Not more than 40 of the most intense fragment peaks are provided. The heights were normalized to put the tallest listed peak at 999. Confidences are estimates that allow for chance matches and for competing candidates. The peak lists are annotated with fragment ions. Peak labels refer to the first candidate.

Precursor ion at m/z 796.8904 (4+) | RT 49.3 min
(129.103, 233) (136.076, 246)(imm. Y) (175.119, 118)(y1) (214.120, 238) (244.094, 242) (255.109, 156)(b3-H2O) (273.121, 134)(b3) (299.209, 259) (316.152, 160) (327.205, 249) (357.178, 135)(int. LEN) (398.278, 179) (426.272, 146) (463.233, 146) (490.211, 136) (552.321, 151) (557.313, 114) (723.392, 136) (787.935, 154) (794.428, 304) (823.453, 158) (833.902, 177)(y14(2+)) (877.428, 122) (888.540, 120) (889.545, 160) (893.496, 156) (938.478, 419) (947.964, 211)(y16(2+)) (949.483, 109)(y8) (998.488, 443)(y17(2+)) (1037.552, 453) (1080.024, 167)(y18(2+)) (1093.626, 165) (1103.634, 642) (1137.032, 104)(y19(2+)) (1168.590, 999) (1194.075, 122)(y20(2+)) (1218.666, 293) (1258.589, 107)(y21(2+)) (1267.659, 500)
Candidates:
1. NGTLAVLENNYTDIMDDIDKKIESETSR [0.90]
Formula: C133H218N36O52S | Theoretical neutral mass: 3183.5242 Da | Error: +2.6 ppm | Share of listed intensity explained: 24% | Bonds covered: 10 of 27 | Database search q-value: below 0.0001 | Protein match: Flagellar hook-associated protein 2 (DVU_0863, Q72DR6) | Precursor neutral mass: 3183.532 Da | Order not shown by the fragments: N1-T3, L4-L7, D13-I14, M15-K20, K21-S27
Probable co-eluting peptide: GVGLVMVDYLQLMR (2+), giving 214.12 [b3] | 327.21 [b4] | 426.27 [b5] | 557.31 [b6] | 823.45 [y6] | 938.48 [y7] | 1037.55 [y8] | 1168.59 [y9] | 1267.66 [y10]

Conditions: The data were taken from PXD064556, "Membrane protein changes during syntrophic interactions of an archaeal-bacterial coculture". Species in the dataset: Nitratidesulfovibrio vulgaris str. Hildenborough and Methanococcus maripaludis S2. Sample details: material: whole cells; medium: CCMA medium, anaerobic, 37 °C; time: stationary phase. Cleaved with trypsin. Fragmentation by HCD; spectra measured on Orbitrap Exploris 480.